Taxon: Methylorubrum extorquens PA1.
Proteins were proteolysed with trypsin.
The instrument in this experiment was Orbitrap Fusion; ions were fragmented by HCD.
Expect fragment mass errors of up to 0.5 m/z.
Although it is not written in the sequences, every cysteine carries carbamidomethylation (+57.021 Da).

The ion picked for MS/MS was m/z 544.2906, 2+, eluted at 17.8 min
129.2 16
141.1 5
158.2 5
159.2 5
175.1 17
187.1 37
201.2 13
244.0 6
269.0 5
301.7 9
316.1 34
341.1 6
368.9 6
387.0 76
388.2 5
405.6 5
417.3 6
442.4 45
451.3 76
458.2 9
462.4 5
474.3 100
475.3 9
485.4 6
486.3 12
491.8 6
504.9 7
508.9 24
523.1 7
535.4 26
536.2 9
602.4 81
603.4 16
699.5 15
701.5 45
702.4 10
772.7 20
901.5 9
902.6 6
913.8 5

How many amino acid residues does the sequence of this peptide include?
The peptide has 10 residues.

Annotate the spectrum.
175.1 is y1, 417.3 is y3, 474.3 is y4, 602.4 is y5, 301.7 is y5²⁺, 701.5 is y6, 387.0 is y7²⁺, 901.5 is y8, 451.3 is y8²⁺, 508.9 is y9²⁺, 187.1 is b2, 316.1 is b3, 486.3 is b5, 158.2 is y1-NH3, 442.4 is y8-H2O²⁺, 458.2 is a5, 535.4 is p-H2O²⁺, 475.3 is y4 iso1, 603.4 is y5 iso1, 702.4 is y6 iso1, 902.6 is y8 iso1

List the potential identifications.
1) ADEAVKGLER, secure

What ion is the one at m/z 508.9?
The signal at m/z 508.9 corresponds to y9²⁺, namely the last 9 residues (DEAVKGLER), charge 2+.

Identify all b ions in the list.
b2, b3 and b5.

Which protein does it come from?
Translation initiation factor 2 (KEC54_03975, A0AAX3WIZ5), residues 552 to 561; number of other genes with the same peptide: 1.